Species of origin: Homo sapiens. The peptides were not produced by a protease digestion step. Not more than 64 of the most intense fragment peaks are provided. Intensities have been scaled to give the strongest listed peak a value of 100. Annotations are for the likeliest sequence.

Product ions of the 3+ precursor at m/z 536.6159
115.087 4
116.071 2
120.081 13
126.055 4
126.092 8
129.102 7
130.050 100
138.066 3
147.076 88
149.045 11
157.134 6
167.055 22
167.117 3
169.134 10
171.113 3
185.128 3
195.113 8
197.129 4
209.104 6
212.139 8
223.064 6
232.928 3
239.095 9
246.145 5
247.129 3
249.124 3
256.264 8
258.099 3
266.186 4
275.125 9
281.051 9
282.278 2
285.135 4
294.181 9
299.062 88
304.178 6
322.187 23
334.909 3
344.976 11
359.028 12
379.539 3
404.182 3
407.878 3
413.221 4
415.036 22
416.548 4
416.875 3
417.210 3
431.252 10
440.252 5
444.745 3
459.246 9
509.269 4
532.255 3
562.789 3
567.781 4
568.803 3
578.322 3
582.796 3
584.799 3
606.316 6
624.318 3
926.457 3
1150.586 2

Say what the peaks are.
147.076 is y1 | 246.145 is y2 | 440.252 is y4 | 185.128 is b2 | 322.187 is b3 | 459.246 is b4 | 606.316 is b5 | 584.799 is b10^2+ | 130.050 is y1-17 | 167.117 is b2-18 | 304.178 is b3-18 | 1150.586 is b10-18 | 624.318 is b11-18^2+ | 157.134 is a2 | 431.252 is a4 | 578.322 is a5 | 169.134 is PV-28 internal | 195.113 is PP internal | 197.129 is PV internal | 209.104 is AH internal | 247.129 is HH-28 internal | 249.124 is FT internal | 275.125 is HH internal | 285.135 is HF internal | 294.181 is PPV internal | 120.081 is Imm-F

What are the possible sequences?
LAHHFGKEFTPPVQ
Conf.: 0.99
Also possible: none in contention

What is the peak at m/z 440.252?
m/z 440.252 is labelled y4, which refers to the last 4 residues (PPVQ), charge 1+.